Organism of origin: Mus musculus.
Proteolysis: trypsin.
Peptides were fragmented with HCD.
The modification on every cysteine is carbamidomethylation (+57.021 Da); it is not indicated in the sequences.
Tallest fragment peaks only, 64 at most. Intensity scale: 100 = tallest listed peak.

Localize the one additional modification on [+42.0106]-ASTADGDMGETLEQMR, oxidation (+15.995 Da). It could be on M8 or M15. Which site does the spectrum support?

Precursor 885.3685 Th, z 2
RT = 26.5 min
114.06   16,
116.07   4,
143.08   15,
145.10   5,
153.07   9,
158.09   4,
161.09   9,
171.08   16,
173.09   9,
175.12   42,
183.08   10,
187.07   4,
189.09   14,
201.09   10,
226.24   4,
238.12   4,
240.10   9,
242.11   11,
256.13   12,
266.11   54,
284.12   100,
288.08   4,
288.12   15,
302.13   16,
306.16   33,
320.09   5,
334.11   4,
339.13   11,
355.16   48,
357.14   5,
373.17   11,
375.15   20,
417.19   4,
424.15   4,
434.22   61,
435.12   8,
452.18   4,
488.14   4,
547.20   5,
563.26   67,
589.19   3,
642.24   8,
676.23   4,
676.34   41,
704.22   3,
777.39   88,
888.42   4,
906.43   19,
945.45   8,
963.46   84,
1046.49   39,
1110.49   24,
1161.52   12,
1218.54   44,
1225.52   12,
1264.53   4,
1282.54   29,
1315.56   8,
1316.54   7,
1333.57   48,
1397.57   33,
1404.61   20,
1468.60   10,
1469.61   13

Result: site M8, [+42.0106]-ASTADGDM[+15.9949]GETLEQMR. Ion(s) y4 at 563.26, y6 at 777.39 and y8 at 963.46: match for M8, no match for M15.

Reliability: 0.99
What each peak is: {"b1": 114.06, "y1-NH3": 158.09, "internal-ST-CO": 161.09, "internal-ST-H2O": 171.08, "a2": 173.09, "y1": 175.12, "b2-H2O": 183.08, "internal-AD": 187.07, "internal-ST": 189.09, "b2": 201.09, "b3-H2O": 284.12, "internal-DGD": 288.08, "internal-TAD": 288.12, "b3": 302.13, "y2": 306.16, "internal-GDM[+15.9949]": 320.09, "internal-M[+15.9949]GE": 334.11, "b4-H2O": 355.16, "b4": 373.17, "internal-STAD": 375.15, "y3-NH3": 417.19, "y3": 434.22, "internal-DGDM[+15.9949]": 435.12, "y4": 563.26, "b7-H2O": 642.24, "y5": 676.34, "y6": 777.39, "y7-H2O": 888.42, "y7": 906.43, "y8-H2O": 945.45, "y8": 963.46, "y9-CH4SO": 1046.49, "y9": 1110.49, "y10-CH4SO": 1161.52, "y11-CH4SO": 1218.54, "y10": 1225.52, "y11-H2O": 1264.53, "y11": 1282.54, "y12-CH4SO": 1333.57, "y12": 1397.57, "y13-CH4SO": 1404.61, "y13": 1468.60, "y13+i": 1469.61}